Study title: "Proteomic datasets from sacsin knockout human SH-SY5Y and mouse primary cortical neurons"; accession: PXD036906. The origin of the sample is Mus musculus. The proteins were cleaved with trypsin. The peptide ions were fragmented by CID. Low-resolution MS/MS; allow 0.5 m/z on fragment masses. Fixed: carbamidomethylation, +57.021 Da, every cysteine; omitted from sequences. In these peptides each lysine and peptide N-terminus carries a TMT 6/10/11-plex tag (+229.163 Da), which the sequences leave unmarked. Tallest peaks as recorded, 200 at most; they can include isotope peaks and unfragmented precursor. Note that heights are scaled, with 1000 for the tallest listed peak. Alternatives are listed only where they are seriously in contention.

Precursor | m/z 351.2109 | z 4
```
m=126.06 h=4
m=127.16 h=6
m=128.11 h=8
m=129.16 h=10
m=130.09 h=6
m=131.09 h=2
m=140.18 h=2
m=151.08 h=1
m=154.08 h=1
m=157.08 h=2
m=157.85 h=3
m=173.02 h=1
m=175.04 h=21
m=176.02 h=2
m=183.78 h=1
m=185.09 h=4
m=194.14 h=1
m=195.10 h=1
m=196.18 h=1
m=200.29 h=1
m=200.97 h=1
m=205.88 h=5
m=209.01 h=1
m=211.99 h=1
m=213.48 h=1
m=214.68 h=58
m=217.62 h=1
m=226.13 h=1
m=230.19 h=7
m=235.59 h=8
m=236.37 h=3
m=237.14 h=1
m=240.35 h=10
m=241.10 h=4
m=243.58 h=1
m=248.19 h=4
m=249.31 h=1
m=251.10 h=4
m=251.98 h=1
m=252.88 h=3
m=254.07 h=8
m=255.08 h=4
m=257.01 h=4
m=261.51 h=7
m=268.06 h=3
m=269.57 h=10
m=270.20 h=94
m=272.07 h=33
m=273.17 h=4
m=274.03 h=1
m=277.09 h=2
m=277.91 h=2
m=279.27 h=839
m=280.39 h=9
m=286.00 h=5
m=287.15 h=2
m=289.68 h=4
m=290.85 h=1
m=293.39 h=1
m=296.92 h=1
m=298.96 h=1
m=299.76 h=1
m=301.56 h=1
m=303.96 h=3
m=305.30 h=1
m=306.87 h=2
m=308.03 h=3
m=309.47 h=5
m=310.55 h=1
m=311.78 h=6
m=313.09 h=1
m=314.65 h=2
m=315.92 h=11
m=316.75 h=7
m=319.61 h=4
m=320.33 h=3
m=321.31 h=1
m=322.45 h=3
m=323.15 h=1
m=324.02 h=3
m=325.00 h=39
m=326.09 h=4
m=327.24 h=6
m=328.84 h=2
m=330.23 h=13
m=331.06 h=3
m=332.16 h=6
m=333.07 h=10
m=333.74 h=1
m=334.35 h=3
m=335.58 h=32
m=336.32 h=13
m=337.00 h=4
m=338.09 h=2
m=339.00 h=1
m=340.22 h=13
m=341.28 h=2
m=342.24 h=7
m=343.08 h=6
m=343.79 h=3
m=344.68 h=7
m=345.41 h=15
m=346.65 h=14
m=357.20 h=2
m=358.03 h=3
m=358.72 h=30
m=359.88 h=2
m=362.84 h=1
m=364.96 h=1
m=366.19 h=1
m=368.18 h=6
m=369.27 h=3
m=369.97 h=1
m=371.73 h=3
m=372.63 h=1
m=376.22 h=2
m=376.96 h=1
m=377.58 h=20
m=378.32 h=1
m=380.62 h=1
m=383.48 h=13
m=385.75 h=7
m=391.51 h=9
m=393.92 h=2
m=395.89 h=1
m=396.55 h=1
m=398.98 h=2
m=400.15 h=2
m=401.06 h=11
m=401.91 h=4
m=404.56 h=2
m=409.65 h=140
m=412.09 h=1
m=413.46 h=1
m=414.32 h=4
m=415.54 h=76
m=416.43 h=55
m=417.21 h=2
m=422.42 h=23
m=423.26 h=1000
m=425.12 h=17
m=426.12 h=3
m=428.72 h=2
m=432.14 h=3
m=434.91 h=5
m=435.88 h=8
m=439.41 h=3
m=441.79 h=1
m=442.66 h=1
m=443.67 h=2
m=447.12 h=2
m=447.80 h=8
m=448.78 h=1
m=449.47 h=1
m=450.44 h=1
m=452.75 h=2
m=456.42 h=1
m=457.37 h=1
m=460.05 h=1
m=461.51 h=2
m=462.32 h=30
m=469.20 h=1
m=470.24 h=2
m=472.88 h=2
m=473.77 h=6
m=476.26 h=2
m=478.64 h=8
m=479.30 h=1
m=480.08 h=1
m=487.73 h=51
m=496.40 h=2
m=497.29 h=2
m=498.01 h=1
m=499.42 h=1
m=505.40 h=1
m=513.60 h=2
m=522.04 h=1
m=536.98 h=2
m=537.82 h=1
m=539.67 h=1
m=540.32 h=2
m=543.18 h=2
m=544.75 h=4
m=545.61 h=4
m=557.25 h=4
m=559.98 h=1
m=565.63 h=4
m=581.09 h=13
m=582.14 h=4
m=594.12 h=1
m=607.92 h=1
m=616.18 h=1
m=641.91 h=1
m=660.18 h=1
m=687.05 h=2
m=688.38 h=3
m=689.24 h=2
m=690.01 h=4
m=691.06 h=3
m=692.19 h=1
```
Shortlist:
* EKEERPR (0.98)
Formula: C54[13C]8H106N16[15N]2O18; Calculated mass: 1400.8142 Da; Error: +0.2 ppm; Bonds covered: 5 of 6; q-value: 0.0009; Protein match: AP-3 complex subunit delta-1 (Ap3d1, O54774); Observed mass: 1400.814 Da; Stretches of unproven order: E1-K2
Peak identities:
175.04  y1
214.68  y3++
270.20  y4-H2O++
272.07  y2
279.27  y4++
358.72  b2++
423.26  b3++
487.73  b4++